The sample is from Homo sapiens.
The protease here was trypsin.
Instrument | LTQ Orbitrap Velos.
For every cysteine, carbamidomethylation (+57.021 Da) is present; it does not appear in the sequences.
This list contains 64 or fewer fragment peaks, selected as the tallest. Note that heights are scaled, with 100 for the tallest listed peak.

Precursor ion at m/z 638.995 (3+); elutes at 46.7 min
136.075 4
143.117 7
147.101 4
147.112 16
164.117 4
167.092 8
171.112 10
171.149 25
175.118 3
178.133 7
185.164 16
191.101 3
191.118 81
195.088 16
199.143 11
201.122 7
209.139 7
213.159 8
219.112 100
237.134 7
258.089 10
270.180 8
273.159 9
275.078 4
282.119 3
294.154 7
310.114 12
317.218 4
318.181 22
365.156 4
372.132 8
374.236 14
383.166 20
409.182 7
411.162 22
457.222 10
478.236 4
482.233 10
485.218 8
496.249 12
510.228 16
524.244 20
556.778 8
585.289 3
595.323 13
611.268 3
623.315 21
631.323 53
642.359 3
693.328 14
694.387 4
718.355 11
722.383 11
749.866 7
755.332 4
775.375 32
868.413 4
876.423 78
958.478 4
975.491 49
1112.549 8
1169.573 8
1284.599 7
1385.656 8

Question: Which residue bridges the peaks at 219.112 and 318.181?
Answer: It works out to 99.069, which fits valine (V) (residue mass 99.068).

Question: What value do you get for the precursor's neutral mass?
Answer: Computed: 1913.963 Da. Method: (m/z − 1.00728) × 3.

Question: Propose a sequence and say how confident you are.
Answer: FAVVITDGHVTGSPCGGIK (99%)

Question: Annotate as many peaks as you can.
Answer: internal AV-CO 143.117 | y1 147.112 | internal GH-CO 167.092 | internal AV 171.112 | internal VV-CO 171.149 | internal VI-CO 185.164 | a2 191.118 | internal GH 195.088 | internal VV 199.143 | internal VT 201.122 | internal HV-CO 209.139 | internal VI 213.159 | b2 219.112 | internal HV 237.134 | internal PC 258.089 | internal AVV 270.180 | internal CGG 275.078 | internal GHV 294.154 | internal DGH 310.114 | y3 317.218 | b3 318.181 | internal PCGG 372.132 | y4 374.236 | internal DGHV 409.182 | internal TDGH 411.162 | internal PCGGI 485.218 | y11²⁺ 556.778 | y12²⁺ 585.289 | y6 631.323 | y14²⁺ 693.328 | y7 718.355 | y15²⁺ 749.866 | y8 775.375 | y9 876.423 | y10 975.491 | y11 1112.549 | y12 1169.573 | y13 1284.599 | y14 1385.656

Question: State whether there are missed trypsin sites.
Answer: No site was missed.

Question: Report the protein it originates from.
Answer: Collagen alpha-2(VI) chain (COL6A2, P12110), residues 156 to 174.